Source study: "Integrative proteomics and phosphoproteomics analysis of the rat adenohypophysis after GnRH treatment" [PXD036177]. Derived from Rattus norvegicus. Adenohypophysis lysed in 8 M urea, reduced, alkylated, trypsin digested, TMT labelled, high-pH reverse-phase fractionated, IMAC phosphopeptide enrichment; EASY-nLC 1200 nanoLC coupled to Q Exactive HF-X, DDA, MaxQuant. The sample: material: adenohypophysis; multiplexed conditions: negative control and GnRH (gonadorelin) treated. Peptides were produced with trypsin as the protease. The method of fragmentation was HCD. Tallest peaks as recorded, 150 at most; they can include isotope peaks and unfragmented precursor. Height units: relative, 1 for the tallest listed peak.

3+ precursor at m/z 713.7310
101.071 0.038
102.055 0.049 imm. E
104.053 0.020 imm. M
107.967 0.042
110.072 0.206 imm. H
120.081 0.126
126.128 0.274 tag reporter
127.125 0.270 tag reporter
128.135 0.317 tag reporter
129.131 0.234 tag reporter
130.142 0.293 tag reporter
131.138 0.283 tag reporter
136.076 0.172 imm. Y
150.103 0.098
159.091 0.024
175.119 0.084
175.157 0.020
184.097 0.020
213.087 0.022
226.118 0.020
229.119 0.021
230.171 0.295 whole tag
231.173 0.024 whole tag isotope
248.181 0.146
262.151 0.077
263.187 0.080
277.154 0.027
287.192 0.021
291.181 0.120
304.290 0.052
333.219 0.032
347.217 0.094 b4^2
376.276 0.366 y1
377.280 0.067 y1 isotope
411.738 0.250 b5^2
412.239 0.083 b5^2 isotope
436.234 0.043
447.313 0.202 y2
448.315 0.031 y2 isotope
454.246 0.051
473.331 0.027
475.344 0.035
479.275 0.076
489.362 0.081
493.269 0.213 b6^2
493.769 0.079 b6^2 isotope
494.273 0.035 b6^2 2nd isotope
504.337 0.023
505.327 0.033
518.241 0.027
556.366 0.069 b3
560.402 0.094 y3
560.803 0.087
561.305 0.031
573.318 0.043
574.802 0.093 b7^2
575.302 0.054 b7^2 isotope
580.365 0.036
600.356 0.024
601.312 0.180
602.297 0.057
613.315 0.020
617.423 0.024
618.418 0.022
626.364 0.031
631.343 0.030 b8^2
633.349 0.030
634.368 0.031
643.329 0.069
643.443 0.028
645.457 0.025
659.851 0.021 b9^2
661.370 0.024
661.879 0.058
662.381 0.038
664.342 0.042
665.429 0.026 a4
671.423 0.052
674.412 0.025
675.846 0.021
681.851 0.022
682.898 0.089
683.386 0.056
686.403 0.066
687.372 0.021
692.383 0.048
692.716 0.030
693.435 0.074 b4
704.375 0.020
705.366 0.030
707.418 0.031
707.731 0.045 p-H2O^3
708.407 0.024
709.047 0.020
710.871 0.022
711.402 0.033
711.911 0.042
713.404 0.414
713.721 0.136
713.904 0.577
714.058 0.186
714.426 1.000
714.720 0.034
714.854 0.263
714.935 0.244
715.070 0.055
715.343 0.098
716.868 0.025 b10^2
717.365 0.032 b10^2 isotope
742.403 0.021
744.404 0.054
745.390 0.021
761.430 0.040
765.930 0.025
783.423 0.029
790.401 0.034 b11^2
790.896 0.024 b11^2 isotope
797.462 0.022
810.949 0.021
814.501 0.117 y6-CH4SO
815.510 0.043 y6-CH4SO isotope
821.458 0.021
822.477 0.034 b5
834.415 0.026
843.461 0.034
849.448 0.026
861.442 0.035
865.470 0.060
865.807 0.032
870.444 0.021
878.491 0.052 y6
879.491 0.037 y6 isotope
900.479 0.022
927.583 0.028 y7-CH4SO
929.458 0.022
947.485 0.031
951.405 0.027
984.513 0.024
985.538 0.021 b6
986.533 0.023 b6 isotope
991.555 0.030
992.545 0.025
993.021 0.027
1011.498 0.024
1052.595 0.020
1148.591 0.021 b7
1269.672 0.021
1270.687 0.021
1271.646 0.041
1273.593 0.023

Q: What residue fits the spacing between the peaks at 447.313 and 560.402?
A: Subtraction gives 113.089, which matches the residue mass of leucine or isoleucine (L/I) (113.084).

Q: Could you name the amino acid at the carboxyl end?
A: Lysine, symbol K.

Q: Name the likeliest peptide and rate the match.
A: [TMT6plex]-VNIHEYYLGNM[Oxidation]LAK[TMT6plex] (confidence 99%)